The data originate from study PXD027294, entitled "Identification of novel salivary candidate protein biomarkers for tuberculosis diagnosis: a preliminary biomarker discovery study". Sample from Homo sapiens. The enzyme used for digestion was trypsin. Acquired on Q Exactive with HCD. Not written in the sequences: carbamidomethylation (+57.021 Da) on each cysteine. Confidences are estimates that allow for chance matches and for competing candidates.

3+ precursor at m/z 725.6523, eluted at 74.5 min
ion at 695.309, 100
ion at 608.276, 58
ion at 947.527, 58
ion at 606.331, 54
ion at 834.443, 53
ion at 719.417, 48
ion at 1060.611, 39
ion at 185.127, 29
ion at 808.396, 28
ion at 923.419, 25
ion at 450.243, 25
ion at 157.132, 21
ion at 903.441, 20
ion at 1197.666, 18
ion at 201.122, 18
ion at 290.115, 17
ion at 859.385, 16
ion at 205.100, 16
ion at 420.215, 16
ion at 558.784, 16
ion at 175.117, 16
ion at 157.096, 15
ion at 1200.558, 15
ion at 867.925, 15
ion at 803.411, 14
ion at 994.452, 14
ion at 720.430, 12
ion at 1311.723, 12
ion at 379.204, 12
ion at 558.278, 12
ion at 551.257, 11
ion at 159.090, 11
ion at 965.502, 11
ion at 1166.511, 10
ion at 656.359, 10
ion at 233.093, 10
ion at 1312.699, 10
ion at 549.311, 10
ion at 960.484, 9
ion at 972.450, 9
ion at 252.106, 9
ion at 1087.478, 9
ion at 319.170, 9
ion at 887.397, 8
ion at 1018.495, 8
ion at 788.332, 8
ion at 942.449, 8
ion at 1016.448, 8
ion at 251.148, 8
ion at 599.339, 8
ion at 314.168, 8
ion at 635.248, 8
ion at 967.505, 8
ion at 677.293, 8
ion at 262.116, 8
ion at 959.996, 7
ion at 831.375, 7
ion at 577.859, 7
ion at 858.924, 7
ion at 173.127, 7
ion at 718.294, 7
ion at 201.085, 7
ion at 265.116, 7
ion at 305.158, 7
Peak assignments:
- y1, 175.117
- y3, 319.170
- y4, 420.215
- y5, 551.257
- y6, 608.276
- y7, 695.309
- y8, 808.396
- y9, 923.419
- y10, 994.452
- y12, 1166.511
- b2, 233.093
- b3, 290.115
- b6, 635.248
- y7-18, 677.293
- a2, 205.100
Call: TMGMVDIFNGDADLSGMTGSR - near certain, 99%
Calculated monoisotopic mass: 2173.9442 Da; Error: -4.2 ppm; Explained intensity: 31%; Bond coverage: 13 of 20; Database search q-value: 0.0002; Protein match: Serpin B3 (SERPINB3, P29508); Neutral mass: 2173.935 Da